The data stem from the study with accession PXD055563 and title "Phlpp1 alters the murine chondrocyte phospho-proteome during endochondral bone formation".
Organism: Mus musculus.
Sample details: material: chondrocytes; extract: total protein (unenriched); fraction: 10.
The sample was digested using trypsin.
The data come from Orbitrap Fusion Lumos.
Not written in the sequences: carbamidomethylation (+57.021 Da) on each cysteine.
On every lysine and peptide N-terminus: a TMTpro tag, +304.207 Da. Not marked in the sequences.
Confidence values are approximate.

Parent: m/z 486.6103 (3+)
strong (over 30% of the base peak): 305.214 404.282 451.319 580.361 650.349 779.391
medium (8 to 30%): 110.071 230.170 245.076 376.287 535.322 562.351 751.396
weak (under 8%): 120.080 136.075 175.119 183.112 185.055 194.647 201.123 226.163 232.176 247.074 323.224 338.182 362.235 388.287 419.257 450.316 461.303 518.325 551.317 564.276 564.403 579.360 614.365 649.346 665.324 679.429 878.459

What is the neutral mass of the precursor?
Multiplying (m/z − 1.00728) by 3 gives a neutral mass of 1456.809 Da.

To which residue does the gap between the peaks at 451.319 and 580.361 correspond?
With a residue mass of 129.043, glutamate (E) matches the gap of 129.042.

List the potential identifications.
VMDEVEK
Confidence: 0.99
Alternatives: none

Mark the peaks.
[(226.16, "y1^2"), (245.08, "internal-DE"), (247.07, "internal-MD"), (305.21, "cleaved tag"), (376.29, "a1"), (404.28, "b1"), (451.32, "y1"), (535.32, "b2"), (562.35, "y2-H2O"), (580.36, "y2"), (650.35, "b3"), (679.43, "y3"), (751.40, "a4"), (779.39, "b4"), (878.46, "b5")]